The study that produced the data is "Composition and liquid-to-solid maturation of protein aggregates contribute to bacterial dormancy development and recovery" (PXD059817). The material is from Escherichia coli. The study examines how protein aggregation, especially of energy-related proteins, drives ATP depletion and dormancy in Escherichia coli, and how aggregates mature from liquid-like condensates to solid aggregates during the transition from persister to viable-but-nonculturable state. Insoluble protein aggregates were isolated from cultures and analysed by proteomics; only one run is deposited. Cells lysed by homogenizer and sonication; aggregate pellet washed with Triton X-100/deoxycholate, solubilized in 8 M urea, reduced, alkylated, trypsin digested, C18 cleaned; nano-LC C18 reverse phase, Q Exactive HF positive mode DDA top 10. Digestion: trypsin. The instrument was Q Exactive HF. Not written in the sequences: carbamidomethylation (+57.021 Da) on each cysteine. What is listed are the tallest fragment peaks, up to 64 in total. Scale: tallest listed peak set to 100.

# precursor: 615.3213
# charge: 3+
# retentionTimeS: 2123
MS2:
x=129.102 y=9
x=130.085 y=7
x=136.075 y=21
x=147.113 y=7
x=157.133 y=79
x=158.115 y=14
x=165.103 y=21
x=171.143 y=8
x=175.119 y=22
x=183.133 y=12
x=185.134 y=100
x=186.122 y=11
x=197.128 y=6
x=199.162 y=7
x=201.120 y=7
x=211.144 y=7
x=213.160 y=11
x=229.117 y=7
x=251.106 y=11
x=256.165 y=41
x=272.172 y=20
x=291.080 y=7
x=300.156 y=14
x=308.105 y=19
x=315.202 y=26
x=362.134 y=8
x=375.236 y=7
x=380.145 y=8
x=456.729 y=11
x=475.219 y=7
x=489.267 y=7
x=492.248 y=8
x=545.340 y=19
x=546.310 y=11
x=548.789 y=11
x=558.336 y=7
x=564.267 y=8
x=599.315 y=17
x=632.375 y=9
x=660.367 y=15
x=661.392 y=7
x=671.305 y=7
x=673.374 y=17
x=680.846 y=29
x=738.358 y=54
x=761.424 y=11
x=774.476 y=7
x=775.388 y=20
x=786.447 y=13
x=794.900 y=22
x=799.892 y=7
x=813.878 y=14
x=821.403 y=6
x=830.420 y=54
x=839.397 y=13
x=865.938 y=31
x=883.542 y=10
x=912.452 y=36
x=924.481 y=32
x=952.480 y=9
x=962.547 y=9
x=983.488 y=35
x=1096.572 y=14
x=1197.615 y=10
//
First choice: IAAIDYTLAHDDGISLR, probability 0.99
Mods: none
Elemental formula: C81H130N22O27
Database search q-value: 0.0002
Source protein: Phosphoenolpyruvate synthase regulatory protein (ppsR, P0A8A6)
Organism: Escherichia coli
Neutral mass: 1842.942 Da
Order not fixed by the main ion series: G13-I14, S15-L16
Explained peaks: 157.133 (a2), 830.420 (y15^2), 738.358 (y13^2), 256.165 (b3), 912.452 (y8), 983.488 (y9), 865.938 (y16^2), 680.846 (y12^2), 175.119 (y1), 794.900 (y14^2), 136.075 (imm(Y)), 775.388 (y7), 545.340 (y5), 599.315 (y11^2), 660.367 (y6), 300.156 (internal-AID), 1096.572 (y10), 548.789 (y10^2), 456.729 (y8^2), 1197.615 (y11), 380.145 (internal-DYT), 362.134 (internal-DYT-H2O), 492.248 (y9^2), 229.117 (internal-ID), 375.236 (y3)